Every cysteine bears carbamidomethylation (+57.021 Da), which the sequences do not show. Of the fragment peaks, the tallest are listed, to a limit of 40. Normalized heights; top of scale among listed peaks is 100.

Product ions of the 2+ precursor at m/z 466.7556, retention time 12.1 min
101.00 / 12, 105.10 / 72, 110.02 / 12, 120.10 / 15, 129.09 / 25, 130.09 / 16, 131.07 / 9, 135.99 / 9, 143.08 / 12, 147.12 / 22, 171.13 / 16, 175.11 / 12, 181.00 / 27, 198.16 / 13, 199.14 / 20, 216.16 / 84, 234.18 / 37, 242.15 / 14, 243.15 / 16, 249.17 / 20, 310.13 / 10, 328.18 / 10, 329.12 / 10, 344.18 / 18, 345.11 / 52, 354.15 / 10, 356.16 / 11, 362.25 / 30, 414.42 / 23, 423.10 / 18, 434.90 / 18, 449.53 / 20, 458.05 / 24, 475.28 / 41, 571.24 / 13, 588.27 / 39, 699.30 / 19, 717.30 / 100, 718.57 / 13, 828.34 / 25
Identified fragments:
147.12: y1 +K
234.18: y2 +S
362.25: y3 +Q
475.28: y4 +L
588.27: y5 +L
717.30: y6 +E
216.16: b2 +SQ
345.11: b3 +E
571.24: b5 +LL
699.30: b6 +Q
129.09: y1-18
344.18: y3-18
828.34: y7-17
198.16: b2-18
199.14: b2-17
328.18: b3-17
Peptide: SQELLQSK, 99%
Mods: none
Chemical formula: C39H69N11O15
Error: -0.9 ppm
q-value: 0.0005
From protein: Coiled-coil domain-containing protein 14 (CCDC14, Q49A88)
Taxon: Homo sapiens
Observed mass: 931.497 Da
Stretches of unproven order: S1-Q2

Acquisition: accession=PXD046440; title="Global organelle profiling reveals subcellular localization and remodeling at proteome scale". Species listed for the study: Homo sapiens and Human coronavirus OC43. Recorded for this sample: strain: HEK293; material: cells. Peptides were produced with trypsin as the protease. MS/MS on Orbitrap Fusion Lumos, fragmentation by HCD. Expect fragment mass errors of up to 0.5 m/z.